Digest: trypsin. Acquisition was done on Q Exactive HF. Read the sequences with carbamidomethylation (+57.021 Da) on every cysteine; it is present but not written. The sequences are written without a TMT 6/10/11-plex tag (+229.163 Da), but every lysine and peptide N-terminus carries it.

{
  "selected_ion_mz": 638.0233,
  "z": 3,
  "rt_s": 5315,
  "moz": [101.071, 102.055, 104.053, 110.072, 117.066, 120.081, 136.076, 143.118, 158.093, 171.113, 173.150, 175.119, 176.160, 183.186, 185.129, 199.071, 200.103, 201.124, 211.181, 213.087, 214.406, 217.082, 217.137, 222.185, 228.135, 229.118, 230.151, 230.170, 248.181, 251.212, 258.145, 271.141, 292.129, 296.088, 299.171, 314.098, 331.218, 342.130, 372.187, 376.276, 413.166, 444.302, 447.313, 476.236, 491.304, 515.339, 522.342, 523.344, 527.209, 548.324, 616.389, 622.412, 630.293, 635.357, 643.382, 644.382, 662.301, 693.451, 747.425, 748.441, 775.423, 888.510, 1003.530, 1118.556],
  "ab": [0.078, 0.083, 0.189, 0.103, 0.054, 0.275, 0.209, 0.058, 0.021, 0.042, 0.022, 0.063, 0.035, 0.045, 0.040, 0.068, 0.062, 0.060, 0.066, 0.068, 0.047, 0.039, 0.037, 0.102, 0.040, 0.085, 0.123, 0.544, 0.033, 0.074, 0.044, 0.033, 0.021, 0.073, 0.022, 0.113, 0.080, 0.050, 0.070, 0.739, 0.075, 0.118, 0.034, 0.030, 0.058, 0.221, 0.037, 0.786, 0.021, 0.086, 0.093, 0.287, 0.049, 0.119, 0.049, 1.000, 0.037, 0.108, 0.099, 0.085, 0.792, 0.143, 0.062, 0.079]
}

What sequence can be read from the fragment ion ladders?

Neutral precursor mass: 1911.048 Da, from m/z 638.0233 at charge 3+.

y series, read from the C-terminus, starting from water plus a proton (19.018):
y1 376.276: +357.258 = K(+229.16)
y2 523.344: +147.068 = F
y3 622.412: +99.068 = V
y4 693.451: +71.039 = A
The last y ion falls 1218.60 short of MH+, which corresponds to an unread stretch

With a proton (1.007) as the starting point, the b ladder from the N-terminus reads:
b1 331.218: +330.211 = T with the terminal +229.16
b2 444.302: +113.084 = L/I
b3 515.339: +71.037 = A
b4 644.382: +129.043 = E
b5 775.423: +131.041 = M
b6 888.510: +113.087 = L/I
b7 1003.530: +115.020 = D
b8 1118.556: +115.026 = D

Across the two ladders, b 1118.556 to the complement of y 693.451: 101.06 = T

The assignment is TLAEMIDDTAVFK, and calculation gives its mass as 1911.043 Da. The steps do not tell L from I, so the letters chosen there are not shown by the ladders.

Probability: 99%
Explained peaks:
102.055  immonium E
104.053  immonium M
120.081  immonium F
143.118  internal AV-CO
171.113  internal AV
185.129  internal LA
199.071  internal DT-H2O
201.124  internal ID-CO
217.082  internal DT
229.118  internal ID
230.170  tag ion
331.218  b1
376.276  y1
444.302  b2
515.339  b3
523.344  y2
616.389  a4
622.412  y3
644.382  b4
693.451  y4
747.425  a5
775.423  b5
888.510  b6
1003.530  b7
1118.556  b8